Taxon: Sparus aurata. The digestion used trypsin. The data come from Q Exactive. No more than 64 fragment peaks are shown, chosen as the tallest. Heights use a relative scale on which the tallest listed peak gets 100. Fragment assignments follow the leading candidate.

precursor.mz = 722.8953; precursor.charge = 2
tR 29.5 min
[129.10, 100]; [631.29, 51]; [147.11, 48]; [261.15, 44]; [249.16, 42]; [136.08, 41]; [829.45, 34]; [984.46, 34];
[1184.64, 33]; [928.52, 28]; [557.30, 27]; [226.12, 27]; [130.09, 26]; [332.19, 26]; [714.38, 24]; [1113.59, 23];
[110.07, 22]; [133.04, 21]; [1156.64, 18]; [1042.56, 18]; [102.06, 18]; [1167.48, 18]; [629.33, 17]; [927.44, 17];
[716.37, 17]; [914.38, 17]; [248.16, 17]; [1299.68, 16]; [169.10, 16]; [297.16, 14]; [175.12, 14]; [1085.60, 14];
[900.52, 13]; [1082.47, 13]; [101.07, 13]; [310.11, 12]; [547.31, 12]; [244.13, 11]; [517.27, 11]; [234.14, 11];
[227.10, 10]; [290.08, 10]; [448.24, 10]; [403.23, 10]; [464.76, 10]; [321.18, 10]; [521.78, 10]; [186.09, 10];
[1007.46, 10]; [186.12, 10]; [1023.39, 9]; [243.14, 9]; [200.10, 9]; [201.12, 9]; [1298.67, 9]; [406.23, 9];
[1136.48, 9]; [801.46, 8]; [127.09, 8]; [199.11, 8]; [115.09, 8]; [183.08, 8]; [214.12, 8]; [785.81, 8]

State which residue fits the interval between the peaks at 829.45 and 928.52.
The gap comes to 99.07. The residue that fits is valine (V), residue mass 99.07.

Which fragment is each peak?
129.10 y1-H2O; 147.11 y1; 261.15 y2; 829.45 b8; 1184.64 b12; 928.52 b9; 557.30 b11(2+); 130.09 y1-NH3; 332.19 y3; 714.38 precursor-NH3(2+); 1113.59 b11; 1156.64 a12; 1042.56 b10; 629.33 b6; 716.37 b7; 1085.60 a11; 900.52 a9; 244.13 y2-NH3; 517.27 y5; 403.23 y4; 464.76 b9(2+); 521.78 b10(2+); 243.14 y2-H2O; 1298.67 b13; 406.23 b8-H2O(2+); 801.46 a8

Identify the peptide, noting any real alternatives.
* SRANTVSLVNAANK - 0.99

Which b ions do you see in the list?
b6, b7, b8, b9, b10, b11, b12 and b13.

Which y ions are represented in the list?
y1, y2, y3, y4 and y5.

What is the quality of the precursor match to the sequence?
The m/z calculates to 722.8970, so the error is -2.3 ppm.